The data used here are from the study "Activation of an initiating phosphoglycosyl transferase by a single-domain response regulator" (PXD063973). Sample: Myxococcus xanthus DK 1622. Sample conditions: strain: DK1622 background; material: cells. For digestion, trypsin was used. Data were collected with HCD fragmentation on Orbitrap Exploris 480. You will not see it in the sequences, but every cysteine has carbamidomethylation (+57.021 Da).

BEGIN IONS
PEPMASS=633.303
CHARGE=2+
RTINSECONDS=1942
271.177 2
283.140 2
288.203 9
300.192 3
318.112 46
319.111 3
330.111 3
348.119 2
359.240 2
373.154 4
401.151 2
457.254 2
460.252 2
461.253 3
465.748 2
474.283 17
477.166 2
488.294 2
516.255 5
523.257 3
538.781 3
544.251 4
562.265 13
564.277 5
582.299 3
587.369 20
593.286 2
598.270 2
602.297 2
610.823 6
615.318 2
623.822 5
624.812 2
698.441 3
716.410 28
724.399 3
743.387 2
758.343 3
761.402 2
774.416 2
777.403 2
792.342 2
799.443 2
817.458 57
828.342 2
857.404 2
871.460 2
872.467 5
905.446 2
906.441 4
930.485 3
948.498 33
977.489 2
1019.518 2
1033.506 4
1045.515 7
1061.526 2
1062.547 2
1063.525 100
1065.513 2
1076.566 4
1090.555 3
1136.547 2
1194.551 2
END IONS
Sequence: AMDMTELWIR
How sure: likely
Competing matches: AMDMTEIWIR, unlikely
The sequence fits with Ile and with Leu.
Measured neutral mass: 1264.591 Da
Assignments under the best match:
288.203 → y2
474.283 → y3
587.369 → y4
716.410 → y5
817.458 → y6
948.498 → y7
1063.525 → y8
318.112 → b3
271.177 → y2-NH3
457.254 → y3-NH3
799.443 → y6-H2O
930.485 → y7-H2O
465.748 → y7-H2O^2
1045.515 → y8-H2O
523.257 → y8-H2O^2
477.166 → int(DMTE)